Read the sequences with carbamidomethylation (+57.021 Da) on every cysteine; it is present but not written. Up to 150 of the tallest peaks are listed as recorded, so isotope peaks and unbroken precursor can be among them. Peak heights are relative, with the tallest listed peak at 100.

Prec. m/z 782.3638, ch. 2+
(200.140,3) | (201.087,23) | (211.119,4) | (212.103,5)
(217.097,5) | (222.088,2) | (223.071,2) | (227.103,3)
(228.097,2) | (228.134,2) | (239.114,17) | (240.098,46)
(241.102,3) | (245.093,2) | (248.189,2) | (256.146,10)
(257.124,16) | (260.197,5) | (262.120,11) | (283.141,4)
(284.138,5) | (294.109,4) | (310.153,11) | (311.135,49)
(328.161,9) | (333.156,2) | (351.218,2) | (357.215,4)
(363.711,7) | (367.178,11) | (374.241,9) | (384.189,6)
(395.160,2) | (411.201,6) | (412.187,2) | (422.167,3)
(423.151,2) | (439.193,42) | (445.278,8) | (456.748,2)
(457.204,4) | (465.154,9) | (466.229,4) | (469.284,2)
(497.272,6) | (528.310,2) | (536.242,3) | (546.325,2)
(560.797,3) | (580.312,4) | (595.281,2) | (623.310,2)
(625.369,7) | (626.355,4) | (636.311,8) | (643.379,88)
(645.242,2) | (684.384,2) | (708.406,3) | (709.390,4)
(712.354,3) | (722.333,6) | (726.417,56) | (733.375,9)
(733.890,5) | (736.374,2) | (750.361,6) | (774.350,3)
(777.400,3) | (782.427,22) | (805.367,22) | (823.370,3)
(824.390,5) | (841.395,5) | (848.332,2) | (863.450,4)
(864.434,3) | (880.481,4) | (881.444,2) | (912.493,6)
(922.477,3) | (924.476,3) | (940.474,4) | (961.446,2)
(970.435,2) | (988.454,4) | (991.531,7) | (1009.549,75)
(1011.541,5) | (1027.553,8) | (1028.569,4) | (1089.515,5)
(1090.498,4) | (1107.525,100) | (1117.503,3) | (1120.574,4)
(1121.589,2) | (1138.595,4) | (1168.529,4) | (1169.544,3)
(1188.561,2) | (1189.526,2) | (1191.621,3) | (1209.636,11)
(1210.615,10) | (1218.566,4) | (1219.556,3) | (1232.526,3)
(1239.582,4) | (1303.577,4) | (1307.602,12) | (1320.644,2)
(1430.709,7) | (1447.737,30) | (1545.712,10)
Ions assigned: 260.197 y2; 374.241 y3; 445.278 y4; 546.325 y5; 643.379 y6; 824.390 y7; 1107.525 y9; 1307.602 y11; 257.124 b2; 328.161 b3; 457.204 b4; 357.215 y3-NH3; 528.310 y5-H2O; 625.369 y6-H2O; 626.355 y6-NH3; 726.417 y7-H3PO4; 363.711 y7-H3PO4 2+; 912.493 y8-H3PO4; 456.748 y8-H3PO4 2+; 1009.549 y9-H3PO4; 1089.515 y9-H2O; 1090.498 y9-NH3; 1138.595 y10-H3PO4; 1218.566 y10-H2O; 1209.636 y11-H3PO4; 239.114 b2-H2O; 240.098 b2-NH3; 310.153 b3-H2O; 311.135 b3-NH3; 439.193 b4-H2O; 536.242 b5-H2O; 722.333 b6-H2O; 823.370 b7-H3PO4; 733.375 p-H3PO4 2+; 200.140 int. NL-CO; 201.087 int. AE; 227.103 int. EP; 228.134 int. NL; 256.146 int. PW-CO; 284.138 int. PW; 384.189 int. PTAN; 465.154 int. PWT[+79.9663]; 497.272 int. PTANL; 241.102 b2-NH3 M+1
Rank 1: QQAEPWT[+79.9663]PTANLK (99%)
Chemical formula: C66H103N18O24P | Theoretical neutral mass: 1562.7130 Da | Source protein: Transcription factor E2F7 (E2F7, Q96AV8) | Residues: 76-88 | Organism: Homo sapiens | Order taken from the database: P5-W6, L12-K13

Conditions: organism=Homo sapiens. Protease for the digest: trypsin. Which instrument? Q Exactive HF-X. Note that fragments of known charge are reported as if singly charged.